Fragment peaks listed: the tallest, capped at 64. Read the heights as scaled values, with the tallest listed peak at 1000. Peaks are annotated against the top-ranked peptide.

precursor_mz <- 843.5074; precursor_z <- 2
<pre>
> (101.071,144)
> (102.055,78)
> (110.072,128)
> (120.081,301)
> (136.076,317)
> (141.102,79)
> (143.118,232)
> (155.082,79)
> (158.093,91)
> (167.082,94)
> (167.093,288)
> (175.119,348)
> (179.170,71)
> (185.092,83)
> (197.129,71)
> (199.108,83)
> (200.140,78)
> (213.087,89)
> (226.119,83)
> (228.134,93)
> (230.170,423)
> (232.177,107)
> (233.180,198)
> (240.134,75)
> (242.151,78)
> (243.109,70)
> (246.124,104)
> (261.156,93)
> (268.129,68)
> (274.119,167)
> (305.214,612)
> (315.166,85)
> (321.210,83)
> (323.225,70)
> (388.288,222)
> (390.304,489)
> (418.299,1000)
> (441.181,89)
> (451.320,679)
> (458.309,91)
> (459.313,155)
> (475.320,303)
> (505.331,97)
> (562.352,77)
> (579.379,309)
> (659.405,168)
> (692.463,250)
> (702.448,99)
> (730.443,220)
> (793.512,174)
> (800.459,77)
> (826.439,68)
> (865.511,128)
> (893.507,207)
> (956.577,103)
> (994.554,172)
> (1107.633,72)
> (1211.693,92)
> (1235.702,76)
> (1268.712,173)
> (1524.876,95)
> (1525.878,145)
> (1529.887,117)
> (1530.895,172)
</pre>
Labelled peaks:
m/z 451.320: y1
m/z 579.379: y2
m/z 692.463: y3
m/z 793.512: y4
m/z 956.577: y5
m/z 1211.693: y8
m/z 1268.712: y9
m/z 418.299: b1
m/z 475.320: b2
m/z 659.405: b4
m/z 730.443: b5
m/z 893.507: b6
m/z 994.554: b7
m/z 1107.633: b8
m/z 1235.702: b9
m/z 562.352: y2-NH3
m/z 390.304: a1
m/z 702.448: a5
m/z 865.511: a6
m/z 155.082: internal GP
m/z 167.082: internal PS-H2O
m/z 185.092: internal PS
m/z 242.151: internal LQ
m/z 101.071: immonium Q
m/z 136.076: immonium Y
m/z 305.214: intact tag
Candidate sequences:
- (tmtpro)-LGPSAYTLQK(tmtpro) (confident, 99%)
Modifications: a TMTpro tag on the N-terminus and a TMTpro tag on K10; Calculated mass: 1685.0009 Da; Protein match: Mitochondrial tRNA-specific 2-thiouridylase 1 (TRMU, O75648); Protein's organism: Homo sapiens; Measured neutral mass: 1685.000 Da

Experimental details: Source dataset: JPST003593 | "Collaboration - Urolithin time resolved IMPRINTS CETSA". Taxonomy: Homo sapiens. The peptides result from digestion with trypsin. Instrument = Q Exactive; fragmentation = HCD.